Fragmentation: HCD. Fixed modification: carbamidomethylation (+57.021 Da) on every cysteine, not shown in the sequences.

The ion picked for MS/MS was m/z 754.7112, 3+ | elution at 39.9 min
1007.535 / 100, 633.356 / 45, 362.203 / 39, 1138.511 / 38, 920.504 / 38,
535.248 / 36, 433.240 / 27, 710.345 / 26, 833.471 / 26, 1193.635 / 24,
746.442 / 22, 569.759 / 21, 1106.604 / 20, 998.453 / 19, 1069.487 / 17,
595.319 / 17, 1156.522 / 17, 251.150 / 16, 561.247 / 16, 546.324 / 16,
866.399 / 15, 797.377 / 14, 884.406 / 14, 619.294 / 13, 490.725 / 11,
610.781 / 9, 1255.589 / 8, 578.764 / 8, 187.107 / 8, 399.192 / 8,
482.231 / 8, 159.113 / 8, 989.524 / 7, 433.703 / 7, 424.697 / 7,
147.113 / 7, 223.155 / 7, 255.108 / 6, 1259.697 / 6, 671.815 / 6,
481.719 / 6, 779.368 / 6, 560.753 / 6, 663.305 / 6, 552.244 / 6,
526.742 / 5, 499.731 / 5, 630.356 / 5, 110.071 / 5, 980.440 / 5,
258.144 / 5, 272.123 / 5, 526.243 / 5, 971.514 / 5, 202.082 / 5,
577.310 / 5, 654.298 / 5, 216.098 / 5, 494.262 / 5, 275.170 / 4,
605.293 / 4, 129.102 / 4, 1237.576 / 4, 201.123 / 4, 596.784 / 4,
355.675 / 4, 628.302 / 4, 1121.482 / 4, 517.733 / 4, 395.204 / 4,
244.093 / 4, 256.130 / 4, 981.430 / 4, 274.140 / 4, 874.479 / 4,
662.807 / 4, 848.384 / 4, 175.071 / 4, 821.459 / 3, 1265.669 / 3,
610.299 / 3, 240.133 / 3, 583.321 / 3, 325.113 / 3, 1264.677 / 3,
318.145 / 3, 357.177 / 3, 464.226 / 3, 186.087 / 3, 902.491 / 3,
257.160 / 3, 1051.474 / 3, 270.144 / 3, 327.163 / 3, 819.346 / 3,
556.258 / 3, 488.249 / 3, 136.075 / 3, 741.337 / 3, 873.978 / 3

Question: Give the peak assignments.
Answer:
* 147.11 = y1 +K
* 275.17 = y2 +Q
* 362.20 = y3 +S
* 433.24 = y4 +A
* 546.32 = y5 +L
* 633.36 = y6 +S
* 746.44 = y7 +L
* 833.47 = y8 +S
* 920.50 = y9 +S
* 1007.54 = y10 +S
* 1106.60 = y11 +V
* 1193.64 = y12 +S
* 1264.68 = y13 +A
* 251.15 = b2 +HL
* 395.20 = b4 +GS
* 482.23 = b5 +S
* 595.32 = b6 +L
* 710.35 = b7 +D
* 355.68 = b7^2
* 797.38 = b8 +S
* 399.19 = b8^2
* 884.41 = b9 +S
* 998.45 = b10 +N
* 499.73 = b10^2
* 1069.49 = b11 +A
* 535.25 = b11^2
* 1156.52 = b12 +S
* 578.76 = b12^2
* 1255.59 = b13 +V
* 628.30 = b13^2
* 671.82 = b14^2 +S
* 129.10 = y1-H2O
* 257.16 = y2-H2O
* 258.14 = y2-NH3
* 902.49 = y9-H2O
* 989.52 = y10-H2O
* 464.23 = b5-H2O
* 577.31 = b6-H2O
* 779.37 = b8-H2O
* 866.40 = b9-H2O
* 433.70 = b9-H2O^2
* 980.44 = b10-H2O
* 981.43 = b10-NH3
* 490.73 = b10-H2O^2
* 1051.47 = b11-H2O
* 526.24 = b11-H2O^2
* 1138.51 = b12-H2O
* 569.76 = b12-H2O^2
* 1237.58 = b13-H2O
* 619.29 = b13-H2O^2
* 662.81 = b14-H2O^2
* 663.31 = b14-NH3^2
* 223.16 = a2
* 159.11 = int SV-CO
* 175.07 = int SS
* 186.09 = int NA
* 187.11 = int SV
* 201.12 = int SL
* 202.08 = int SN
* 216.10 = int SQ
* 256.13 = int SVS-H2O
* 274.14 = int SVS
* 110.07 = immonium H
* 526.74 = b11-H2O^2 iso1

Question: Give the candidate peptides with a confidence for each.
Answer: HLGSSLDSSNASVSSSLSLASQK
Probability correct: 99%

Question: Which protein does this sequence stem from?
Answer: Calcium/calmodulin-dependent protein kinase type 1D (CAMK1D, Q8IU85), residues 323 to 345.

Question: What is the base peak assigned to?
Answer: Peak at m/z 1007.535, assigned y10: the last 10 residues (SSSLSLASQK), charge 1+.

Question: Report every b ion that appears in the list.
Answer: b2, b4, b5, b6, b7, b8, b9, b10, b11, b12, b13 and b14.

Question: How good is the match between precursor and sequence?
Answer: The computed m/z is 754.7118; the error is therefore -0.8 ppm.